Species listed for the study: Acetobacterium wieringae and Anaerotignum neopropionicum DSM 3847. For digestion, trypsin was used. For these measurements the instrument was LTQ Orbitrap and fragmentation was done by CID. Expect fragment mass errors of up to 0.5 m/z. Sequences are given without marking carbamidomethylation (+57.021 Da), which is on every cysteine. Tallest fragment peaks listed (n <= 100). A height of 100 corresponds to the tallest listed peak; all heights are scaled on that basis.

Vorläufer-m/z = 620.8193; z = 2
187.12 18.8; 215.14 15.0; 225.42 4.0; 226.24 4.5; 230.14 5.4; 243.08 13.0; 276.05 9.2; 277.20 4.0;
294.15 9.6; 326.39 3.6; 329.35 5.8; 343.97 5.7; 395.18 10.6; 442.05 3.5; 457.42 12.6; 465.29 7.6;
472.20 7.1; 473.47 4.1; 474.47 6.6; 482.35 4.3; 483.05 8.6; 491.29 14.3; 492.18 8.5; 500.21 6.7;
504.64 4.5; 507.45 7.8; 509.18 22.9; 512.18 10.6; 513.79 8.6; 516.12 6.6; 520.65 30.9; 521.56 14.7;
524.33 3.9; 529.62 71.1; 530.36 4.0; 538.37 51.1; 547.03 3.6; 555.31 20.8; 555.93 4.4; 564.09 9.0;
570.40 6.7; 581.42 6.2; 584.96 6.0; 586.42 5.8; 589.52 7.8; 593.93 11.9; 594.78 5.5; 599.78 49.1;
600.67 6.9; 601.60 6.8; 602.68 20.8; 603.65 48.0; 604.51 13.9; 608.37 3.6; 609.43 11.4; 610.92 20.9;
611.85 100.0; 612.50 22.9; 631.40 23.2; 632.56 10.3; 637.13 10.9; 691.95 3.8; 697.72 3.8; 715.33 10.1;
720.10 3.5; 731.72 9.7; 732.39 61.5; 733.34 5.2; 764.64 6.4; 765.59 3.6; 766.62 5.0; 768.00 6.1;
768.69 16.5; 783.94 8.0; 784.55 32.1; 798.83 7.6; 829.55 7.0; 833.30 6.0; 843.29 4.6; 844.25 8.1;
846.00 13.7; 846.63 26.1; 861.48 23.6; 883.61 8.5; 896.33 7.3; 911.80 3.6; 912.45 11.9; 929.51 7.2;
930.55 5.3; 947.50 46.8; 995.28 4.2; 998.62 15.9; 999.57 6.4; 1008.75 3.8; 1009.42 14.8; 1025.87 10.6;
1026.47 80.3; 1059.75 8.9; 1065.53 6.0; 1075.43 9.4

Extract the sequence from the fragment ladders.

The precursor is at m/z 620.8193, its charge is 2+, and its neutral mass is 1239.624 Da.

Reading the y ions from the C-terminus, with water plus a proton (19.018) as the start:
y2 294.15: +275.13 = a gap consistent with C(+57.02) + D, or F + K/Q, or K/Q + M(+15.99)
y3 395.18: +101.03 = T
y4 509.18: +114.00 = N
y6 784.55: +275.37 = a gap consistent with C(+57.02) + D, or F + K/Q, or K/Q + M(+15.99)
y7 912.45: +127.90 = K/Q
y8 1026.47: +114.02 = N
How far from the last y ion to MH+? 214.16 = a gap consistent with D + V, or L/I + T

Series: b; read from: N-terminus; start: a proton (1.007):
b2 215.14: +214.13 = a gap consistent with D + V, or L/I + T
b4 457.42: +242.28 = a gap consistent with E + L/I, or K/Q + N
b6 732.39: +274.97 = a gap consistent with C(+57.02) + D, or F + K/Q, or K/Q + M(+15.99)
b8 947.50: +215.11 = a gap consistent with K/Q + S, or N + T
b9 1075.43: +127.93 = K/Q
Whole peptide (MH+, less water) minus the last b ion: 147.19 = F

Combined: <214.13>N(K/Q)<274.97>NT(K/Q)F. These steps give only the mass of each gap.

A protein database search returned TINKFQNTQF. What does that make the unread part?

Gap 214.13 -> TI (214.132)
Gap 274.97 -> FQ (275.127)
Whole peptide: calculated 1239.625 Da, measured 1239.624.

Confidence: secure, 99%
Peak assignments:
mz,ion
611.85,prec-H2O++
1026.47,y8
732.39,b6
538.37,b9++
947.50,b8
784.55,y6
509.18,y4
187.12,a2
215.14,b2
1009.42,y8-NH3
457.42,b4
912.45,y7
395.18,y3
715.33,b6-NH3
294.15,y2
1075.43,b9
276.05,y2-H2O
513.79,y8++
929.51,b8-H2O
586.42,b5-H2O
733.34,b6 isotope